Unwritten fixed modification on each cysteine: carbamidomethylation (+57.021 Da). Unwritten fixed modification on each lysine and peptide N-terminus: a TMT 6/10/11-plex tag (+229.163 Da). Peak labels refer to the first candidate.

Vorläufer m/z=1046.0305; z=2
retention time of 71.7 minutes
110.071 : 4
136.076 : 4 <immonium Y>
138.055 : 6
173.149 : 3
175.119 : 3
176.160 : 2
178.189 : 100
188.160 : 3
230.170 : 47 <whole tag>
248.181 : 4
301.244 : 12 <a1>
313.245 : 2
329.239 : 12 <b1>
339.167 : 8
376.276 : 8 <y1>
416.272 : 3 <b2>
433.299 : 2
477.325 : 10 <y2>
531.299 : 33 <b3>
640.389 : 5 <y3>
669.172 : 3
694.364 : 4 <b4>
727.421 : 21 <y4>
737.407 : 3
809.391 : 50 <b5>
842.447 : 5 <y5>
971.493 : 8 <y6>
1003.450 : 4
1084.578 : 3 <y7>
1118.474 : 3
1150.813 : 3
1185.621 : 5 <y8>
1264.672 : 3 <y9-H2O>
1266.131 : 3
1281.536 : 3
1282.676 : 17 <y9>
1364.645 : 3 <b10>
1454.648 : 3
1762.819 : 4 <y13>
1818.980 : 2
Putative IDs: {"VSDYDPTIEDSYTK": "99%"}
Modified residues: only the fixed ones | Error: +0.2 ppm | Explained intensity: 61% | Cleavages seen: 13 of 13 | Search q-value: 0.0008 | From protein: Ras-related protein R-Ras (RRAS, P10301) | Measured neutral mass: 2090.046 Da | Order not shown by the fragments: none

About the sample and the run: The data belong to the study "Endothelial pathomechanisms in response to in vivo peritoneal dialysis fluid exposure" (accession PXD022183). Species: Homo sapiens. Digested with trypsin. Fragmentation: HCD; instrument: Q Exactive.